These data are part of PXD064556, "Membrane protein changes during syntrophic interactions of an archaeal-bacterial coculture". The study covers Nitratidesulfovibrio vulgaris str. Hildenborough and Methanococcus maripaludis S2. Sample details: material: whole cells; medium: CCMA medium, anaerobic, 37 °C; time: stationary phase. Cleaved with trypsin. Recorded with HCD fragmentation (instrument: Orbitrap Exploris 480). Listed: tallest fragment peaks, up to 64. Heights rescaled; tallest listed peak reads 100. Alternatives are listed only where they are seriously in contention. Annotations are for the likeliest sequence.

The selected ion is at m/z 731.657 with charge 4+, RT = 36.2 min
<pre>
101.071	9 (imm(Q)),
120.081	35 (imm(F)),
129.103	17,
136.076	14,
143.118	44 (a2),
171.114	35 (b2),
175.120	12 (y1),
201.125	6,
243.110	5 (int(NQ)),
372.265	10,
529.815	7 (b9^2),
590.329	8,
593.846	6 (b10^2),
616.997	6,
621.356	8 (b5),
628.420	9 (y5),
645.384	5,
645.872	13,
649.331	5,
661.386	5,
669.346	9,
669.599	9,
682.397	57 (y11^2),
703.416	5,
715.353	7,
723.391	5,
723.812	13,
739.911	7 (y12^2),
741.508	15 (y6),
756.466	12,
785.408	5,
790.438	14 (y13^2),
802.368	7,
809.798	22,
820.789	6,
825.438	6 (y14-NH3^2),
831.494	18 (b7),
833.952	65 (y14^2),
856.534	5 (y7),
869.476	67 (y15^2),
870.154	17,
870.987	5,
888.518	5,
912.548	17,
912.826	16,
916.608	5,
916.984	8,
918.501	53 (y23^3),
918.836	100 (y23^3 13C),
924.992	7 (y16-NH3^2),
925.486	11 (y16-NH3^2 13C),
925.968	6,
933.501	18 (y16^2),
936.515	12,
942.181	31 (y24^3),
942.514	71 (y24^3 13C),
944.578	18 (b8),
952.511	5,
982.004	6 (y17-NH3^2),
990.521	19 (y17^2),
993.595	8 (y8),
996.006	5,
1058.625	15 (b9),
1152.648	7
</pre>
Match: VAFFRPIINQASTDVRDHDINLILR
How sure: 99%
Formula: C131H211N39O37 | Calculated monoisotopic mass: 2922.5828 Da | Protein match: Phosphate acetyltransferase (pta, Q726S7)